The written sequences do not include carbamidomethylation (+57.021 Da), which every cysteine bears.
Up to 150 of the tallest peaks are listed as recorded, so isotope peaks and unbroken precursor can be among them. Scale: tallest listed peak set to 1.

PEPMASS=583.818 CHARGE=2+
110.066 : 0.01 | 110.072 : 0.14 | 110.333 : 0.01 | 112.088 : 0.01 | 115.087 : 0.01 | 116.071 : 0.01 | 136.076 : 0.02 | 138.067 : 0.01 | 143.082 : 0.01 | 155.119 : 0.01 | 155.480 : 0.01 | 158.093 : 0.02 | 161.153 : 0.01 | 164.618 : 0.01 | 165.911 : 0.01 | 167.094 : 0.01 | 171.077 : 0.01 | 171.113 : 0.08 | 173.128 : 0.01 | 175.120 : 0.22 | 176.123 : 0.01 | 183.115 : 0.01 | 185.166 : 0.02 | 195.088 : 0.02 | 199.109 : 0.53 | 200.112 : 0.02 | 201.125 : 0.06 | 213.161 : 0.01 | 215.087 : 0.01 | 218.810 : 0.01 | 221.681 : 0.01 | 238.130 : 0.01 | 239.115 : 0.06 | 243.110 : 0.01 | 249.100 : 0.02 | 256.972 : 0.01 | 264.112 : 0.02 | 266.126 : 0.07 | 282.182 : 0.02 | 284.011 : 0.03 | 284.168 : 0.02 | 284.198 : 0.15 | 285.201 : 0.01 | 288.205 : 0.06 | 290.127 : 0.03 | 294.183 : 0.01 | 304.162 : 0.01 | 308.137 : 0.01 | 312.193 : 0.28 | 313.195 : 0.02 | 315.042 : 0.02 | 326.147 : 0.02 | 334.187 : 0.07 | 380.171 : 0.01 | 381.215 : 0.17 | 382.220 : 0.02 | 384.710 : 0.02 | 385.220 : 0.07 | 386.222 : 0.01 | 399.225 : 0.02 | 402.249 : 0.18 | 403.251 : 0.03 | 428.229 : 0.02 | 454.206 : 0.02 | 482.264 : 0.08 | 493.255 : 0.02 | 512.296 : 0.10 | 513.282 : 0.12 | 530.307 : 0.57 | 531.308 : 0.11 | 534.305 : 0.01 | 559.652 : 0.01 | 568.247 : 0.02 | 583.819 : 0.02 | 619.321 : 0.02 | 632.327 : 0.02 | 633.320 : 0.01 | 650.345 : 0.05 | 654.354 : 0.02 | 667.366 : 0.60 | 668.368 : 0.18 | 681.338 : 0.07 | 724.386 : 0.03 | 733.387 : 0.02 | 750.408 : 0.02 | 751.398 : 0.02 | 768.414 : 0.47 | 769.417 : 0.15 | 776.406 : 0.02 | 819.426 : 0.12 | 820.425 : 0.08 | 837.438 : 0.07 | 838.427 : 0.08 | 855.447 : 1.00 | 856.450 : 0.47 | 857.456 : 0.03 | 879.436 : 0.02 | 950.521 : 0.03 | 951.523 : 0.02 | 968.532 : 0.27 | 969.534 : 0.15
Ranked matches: {"(+42.01)-GVLSTHQNIR": "confident"}
Modified residues: acetylation on the N-terminus | Elemental formula: C49H83N17O16 | Calculated monoisotopic mass: 1165.6204 Da | Matched intensity: 89% | Backbone bonds with an ion: 9 of 9 | Source protein: Malonate--CoA ligase ACSF3, mitochondrial (ACSF3, Q4G176) | Organism: Homo sapiens
Assignments:
| m/z | ion |
|---|---|
| 175.120 | y1 +R |
| 288.205 | y2 +I |
| 402.249 | y3 +N |
| 530.307 | y4 +Q |
| 667.366 | y5 +H |
| 334.187 | y5++ |
| 768.414 | y6 +T |
| 384.710 | y6++ |
| 855.447 | y7 +S |
| 428.229 | y7++ |
| 968.532 | y8 +L |
| 534.305 | y9++ +V |
| 199.109 | b2 +(+42.01)-GV |
| 312.193 | b3 +L |
| 399.225 | b4 +S |
| 879.436 | b8 |
| 158.093 | y1-NH3 |
| 385.220 | y3-NH3 |
| 512.296 | y4-H2O |
| 513.282 | y4-NH3 |
| 650.345 | y5-NH3 |
| 750.408 | y6-H2O |
| 837.438 | y7-H2O |
| 838.427 | y7-NH3 |
| 950.521 | y8-H2O |
| 294.183 | b3-H2O |
| 381.215 | b4-H2O |
| 482.264 | b5-H2O |
| 619.321 | b6-H2O |
| 171.113 | a2 |
| 284.198 | a3 |
| 583.819 | precursor++ |
| 173.128 | int. LS-CO |
| 183.115 | int. LS-H2O |
| 185.166 | int. VL-CO |
| 201.125 | int. LS |
| 213.161 | int. VL |
| 238.130 | int. HQ-CO |
| 239.115 | int. TH |
| 243.110 | int. QN |
| 266.126 | int. HQ |
| 308.137 | int. STH-H2O |
| 326.147 | int. STH |
| 380.171 | int. HQN |
| 454.206 | int. STHQ |
| 493.255 | int. HQNI |
| 110.072 | imm H |
| 112.088 | imm R-NH3 |
| 176.123 | y1 isotope |
| 200.112 | b2 isotope |
| 285.201 | a3 isotope |
| 313.195 | b3 isotope |
| 382.220 | b4-H2O isotope |
| 386.222 | y3-NH3 isotope |
| 403.251 | y3 isotope |
| 531.308 | y4 isotope |
| 668.368 | y5 isotope |
| 769.417 | y6 isotope |
| 856.450 | y7 isotope |
| 857.456 | y7 2nd isotope |
| 951.523 | y8-H2O isotope |
| 969.534 | y8 isotope |

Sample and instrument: organism=Homo sapiens. The proteins underwent trypsin digestion. Which fragmentation method? HCD.